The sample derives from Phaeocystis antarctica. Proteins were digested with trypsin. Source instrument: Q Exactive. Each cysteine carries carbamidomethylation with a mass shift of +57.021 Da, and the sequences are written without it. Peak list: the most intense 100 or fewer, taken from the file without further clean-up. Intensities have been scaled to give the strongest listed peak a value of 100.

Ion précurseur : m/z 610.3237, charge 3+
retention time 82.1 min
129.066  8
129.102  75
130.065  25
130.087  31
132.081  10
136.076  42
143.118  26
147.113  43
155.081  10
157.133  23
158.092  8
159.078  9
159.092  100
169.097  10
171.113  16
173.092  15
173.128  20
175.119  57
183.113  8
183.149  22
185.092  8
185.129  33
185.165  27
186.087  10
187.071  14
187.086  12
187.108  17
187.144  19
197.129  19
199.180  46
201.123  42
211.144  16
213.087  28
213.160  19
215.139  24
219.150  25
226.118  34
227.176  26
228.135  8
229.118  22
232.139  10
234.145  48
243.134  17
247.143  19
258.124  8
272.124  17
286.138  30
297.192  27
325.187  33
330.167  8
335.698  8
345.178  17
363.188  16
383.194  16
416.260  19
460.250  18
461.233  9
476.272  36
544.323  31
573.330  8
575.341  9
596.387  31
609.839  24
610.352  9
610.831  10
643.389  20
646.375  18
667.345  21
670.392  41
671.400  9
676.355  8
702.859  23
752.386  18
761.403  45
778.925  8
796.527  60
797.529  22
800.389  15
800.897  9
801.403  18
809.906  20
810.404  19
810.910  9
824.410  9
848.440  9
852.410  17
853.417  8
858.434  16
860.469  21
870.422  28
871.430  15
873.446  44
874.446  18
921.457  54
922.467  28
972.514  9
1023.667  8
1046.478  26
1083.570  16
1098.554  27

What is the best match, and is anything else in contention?
EGTKPDLEVVDAVLESK
Certainty: confident, 99%
Other possibilities: none

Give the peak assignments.
  147.113 y1
  234.145 y2
  363.188 y3
  476.272 y4
  575.341 y5
  646.375 y6
  761.403 y7
  860.469 y8
  187.071 b2
  870.422 b8
  129.102 y1-H2O
  130.087 y1-NH3
  345.178 y3-H2O
  173.092 y3-H2O++
  852.410 b8-H2O
  159.078 a2
  853.417 b8-H2O 13C
  871.430 b8 13C

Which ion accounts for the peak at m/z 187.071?
m/z 187.071 is b2: the first 2 residues (EG), charge 1+.